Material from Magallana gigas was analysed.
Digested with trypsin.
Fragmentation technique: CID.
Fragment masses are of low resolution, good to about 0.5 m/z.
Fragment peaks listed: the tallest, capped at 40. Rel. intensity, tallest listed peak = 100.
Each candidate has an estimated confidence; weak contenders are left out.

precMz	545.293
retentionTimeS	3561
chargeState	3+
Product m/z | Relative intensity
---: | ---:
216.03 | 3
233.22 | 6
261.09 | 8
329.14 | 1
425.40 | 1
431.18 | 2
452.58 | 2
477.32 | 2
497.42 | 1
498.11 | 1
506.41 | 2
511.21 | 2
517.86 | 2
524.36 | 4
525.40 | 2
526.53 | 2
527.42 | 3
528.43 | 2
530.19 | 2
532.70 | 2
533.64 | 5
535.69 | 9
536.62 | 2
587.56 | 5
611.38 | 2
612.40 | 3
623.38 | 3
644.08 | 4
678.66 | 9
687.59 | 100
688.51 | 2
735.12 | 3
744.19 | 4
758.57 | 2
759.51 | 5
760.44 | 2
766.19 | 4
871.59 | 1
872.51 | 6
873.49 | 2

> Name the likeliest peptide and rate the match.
{"FLSLDHQGLVVYDK": 0.99}

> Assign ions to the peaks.
524.36 → y4
623.38 → y5
587.56 → y10++
644.08 → y11++
687.59 → y12++
261.09 → b2
233.22 → a2
678.66 → y12-H2O++ or b12-NH3++
525.40 → y4 isotope

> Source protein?
Fibropellin-1 (A0A8W8JHD7), residues 2533 to 2546 (shared; other genes: 1).

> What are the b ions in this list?
b2.

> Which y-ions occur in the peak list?
y4, y5, y10, y11 and y12.

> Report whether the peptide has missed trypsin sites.
No missed cleavages.